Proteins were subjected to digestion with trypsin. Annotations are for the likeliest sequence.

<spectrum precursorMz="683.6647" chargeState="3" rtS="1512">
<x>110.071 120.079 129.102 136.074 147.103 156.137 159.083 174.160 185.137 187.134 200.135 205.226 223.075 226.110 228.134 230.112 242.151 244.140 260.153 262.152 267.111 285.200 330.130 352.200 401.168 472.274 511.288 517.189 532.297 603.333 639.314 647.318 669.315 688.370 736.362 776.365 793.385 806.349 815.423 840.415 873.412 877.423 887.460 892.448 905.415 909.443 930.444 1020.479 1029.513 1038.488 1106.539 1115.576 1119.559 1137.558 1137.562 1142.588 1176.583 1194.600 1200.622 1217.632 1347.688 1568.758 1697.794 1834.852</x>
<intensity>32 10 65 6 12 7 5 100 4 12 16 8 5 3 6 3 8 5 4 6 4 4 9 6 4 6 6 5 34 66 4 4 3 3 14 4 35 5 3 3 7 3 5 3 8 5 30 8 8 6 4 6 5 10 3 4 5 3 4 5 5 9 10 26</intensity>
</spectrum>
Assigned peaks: y2 +SR 262.15 | y6 736.36 | y7 +G 793.39 | y8 +H 930.44 | y9 +V 1029.51 | y10 +F 1176.58 | y14 1568.76 | y15 +E 1697.79 | y16 +H 1834.85 | b3 +TIH 352.20 | b6 +EGT 639.31 | b8 +YA 873.41 | b9 +F 1020.48 | b10 +V 1119.56 | y2-H2O 244.14 | y7-NH3 776.37 | Imm-H 110.07 | Imm-F 120.08 | Imm-Y 136.07
Possible peptides:
1. TIHEGTYAFVHGPTFESR, 99%
PTMs: none; Mass error: -1.4 ppm; Bonds covered: 10 of 17; Neutral mass: 2047.972 Da